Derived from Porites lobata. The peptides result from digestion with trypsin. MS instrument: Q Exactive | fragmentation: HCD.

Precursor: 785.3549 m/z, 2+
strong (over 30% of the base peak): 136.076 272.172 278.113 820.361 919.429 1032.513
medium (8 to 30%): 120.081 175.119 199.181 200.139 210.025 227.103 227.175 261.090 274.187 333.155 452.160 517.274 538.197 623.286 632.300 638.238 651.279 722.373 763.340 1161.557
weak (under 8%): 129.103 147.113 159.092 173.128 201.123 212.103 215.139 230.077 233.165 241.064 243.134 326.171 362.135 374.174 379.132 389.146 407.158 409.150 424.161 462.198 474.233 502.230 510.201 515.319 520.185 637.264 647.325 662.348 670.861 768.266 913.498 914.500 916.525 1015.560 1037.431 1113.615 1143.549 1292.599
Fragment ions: y1 at 175.12, y2 at 274.19, y4 at 517.27, y5 at 632.30, y6 at 763.34, y7 at 820.36, y8 at 919.43, y9 at 1032.51, y10 at 1161.56, y11 at 1292.60, b3 at 278.11, b4 at 409.15, b5 at 538.20, b6 at 651.28, y10-H2O at 1143.55, b5-H2O at 520.19, a5 at 510.20, a6 at 623.29, int EI-CO at 215.14, int DN at 230.08, int EI at 243.13, int ME at 261.09, int MEI at 374.17, Y immonium at 136.08
Peptide candidates:
1) GGYMEIVGMDNEVR - 99%
Error: -0.7 ppm; Bonds covered: 10 of 13; Protein: alanine transaminase (PLOB_00015229, A0ABN8R883); Location: 341-354; Observed mass: 1568.695 Da; Order taken from the database: G1-Y3, N11-E12